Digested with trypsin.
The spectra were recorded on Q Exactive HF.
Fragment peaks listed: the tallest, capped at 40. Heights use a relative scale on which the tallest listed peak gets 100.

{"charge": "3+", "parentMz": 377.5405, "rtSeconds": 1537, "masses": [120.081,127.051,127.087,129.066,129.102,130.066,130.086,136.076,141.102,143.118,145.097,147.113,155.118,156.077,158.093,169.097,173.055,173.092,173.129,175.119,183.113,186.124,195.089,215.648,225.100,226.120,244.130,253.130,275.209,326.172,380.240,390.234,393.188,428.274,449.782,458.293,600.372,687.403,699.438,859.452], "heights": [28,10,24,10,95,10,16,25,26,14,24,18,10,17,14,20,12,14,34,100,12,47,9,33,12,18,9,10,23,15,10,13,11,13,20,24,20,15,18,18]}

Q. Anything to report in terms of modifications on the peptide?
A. No, none.

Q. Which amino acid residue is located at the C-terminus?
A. Lysine, i.e. K.

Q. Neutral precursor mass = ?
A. The value is 1129.600 Da, the product of (m/z − 1.00728) and 3.

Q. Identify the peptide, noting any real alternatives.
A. ATVGDSPLDKK
Estimated confidence: confident, 99%
Also possible: none found

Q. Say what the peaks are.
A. y_1 at 147.11, y_2 at 275.21, y_3 at 390.23, y_5 at 600.37, y_6 at 687.40, y_8 at 859.45, b_2 at 173.09, y_1-H2O at 129.10, y_1-NH3 at 130.09, a_2 at 145.10

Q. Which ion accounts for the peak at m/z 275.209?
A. What appears at m/z 275.209 is y_2, namely the last 2 residues (KK), charge 1+.

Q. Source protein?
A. Aconitate hydratase, mitochondrial (acoA, Q4WLN1, Aspergillus fumigatus), residues 26 to 36 (other genes whose proteins hold it: 5).

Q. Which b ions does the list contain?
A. b2.